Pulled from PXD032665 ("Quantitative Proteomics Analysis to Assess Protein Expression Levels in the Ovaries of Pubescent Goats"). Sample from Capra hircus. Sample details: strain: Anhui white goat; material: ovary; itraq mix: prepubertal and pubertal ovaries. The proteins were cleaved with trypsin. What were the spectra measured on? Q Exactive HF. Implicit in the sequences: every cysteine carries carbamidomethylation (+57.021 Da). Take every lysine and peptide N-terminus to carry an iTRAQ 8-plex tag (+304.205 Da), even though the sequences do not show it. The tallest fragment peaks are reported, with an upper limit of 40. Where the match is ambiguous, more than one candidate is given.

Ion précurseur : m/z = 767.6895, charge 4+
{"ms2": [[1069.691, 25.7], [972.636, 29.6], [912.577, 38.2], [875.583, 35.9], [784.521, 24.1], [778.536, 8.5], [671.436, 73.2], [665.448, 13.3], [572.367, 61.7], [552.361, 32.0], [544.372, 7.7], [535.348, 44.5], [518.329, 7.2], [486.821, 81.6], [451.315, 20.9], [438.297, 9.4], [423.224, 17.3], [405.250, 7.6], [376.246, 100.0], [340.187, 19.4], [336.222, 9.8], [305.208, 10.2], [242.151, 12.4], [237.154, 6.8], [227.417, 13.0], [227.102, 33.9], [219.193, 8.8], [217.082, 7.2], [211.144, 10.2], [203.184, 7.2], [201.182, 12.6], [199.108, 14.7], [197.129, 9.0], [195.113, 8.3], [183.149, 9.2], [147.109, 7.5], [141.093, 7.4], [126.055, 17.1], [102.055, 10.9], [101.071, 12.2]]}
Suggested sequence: APVVLQPELTASEEETPPPLLTK, probability 99%
Chemical formula: C125[13C]14H231N31[15N]2O43 | Intensity explained: 87% | Bonds covered: 12 of 22 | Protein: Apoptotic chromatin condensation inducer in the nucleus (ACIN1, A0A8C2R156) | Residues: 487-509 | Organism: Capra hircus | Neutral mass: 3066.729 Da | Order not shown by the fragments: P2-V3, P7-T16
Peak labels: imm. Q = 101.071, imm. E = 102.055, PL-CO internal = 183.149, PP internal = 195.113, PV internal = 197.129, TP internal = 199.108, PL internal = 211.144, SE internal = 217.082, PE internal = 227.102, LQ internal = 242.151, PEL internal = 340.187, b1 = 376.246, PPPL internal = 405.250, y5^2 = 438.297, y1 = 451.315, y6^2 = 486.821, PPPLL internal = 518.329, y7^2 = 535.348, a3 = 544.372, y2 = 552.361, b3 = 572.367, y3 = 665.448, b4 = 671.436, y4 = 778.536, b5 = 784.521, y5 = 875.583, b6 = 912.577, y6 = 972.636, y7 = 1069.691